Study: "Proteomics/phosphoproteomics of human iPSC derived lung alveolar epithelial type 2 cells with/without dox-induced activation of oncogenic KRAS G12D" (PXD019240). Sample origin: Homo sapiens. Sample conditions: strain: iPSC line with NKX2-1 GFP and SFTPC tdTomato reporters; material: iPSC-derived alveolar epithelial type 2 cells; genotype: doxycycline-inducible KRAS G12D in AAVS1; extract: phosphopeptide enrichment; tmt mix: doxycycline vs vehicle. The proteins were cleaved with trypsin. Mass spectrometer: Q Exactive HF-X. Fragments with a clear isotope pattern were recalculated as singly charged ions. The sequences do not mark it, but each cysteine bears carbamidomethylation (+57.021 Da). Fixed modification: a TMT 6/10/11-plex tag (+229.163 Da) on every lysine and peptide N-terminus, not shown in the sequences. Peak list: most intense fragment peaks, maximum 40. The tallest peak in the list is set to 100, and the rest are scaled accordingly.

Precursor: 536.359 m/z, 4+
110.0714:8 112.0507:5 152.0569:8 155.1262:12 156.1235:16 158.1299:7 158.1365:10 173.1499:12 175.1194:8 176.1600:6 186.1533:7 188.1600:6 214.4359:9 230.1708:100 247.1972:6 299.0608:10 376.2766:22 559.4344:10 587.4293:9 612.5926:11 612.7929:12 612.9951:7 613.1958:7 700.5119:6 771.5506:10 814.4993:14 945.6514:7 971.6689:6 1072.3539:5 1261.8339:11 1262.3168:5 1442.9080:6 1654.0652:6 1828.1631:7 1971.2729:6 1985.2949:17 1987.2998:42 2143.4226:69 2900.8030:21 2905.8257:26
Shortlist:
  KLAVTKPNNIK	very strong
Modifications: only the fixed ones; Matched intensity: 33%; Bond coverage: 7 of 10; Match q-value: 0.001; From protein: DNA polymerase alpha catalytic subunit (POLA1, P09884)
Fragment ions: 230.1708: whole tag; 376.2766: y1; 559.4344: a1; 587.4293: b1; 700.5119: b2; 771.5506: b3; 814.4993: y5; 971.6689: b5; 1442.9080: y9; 1654.0652: b9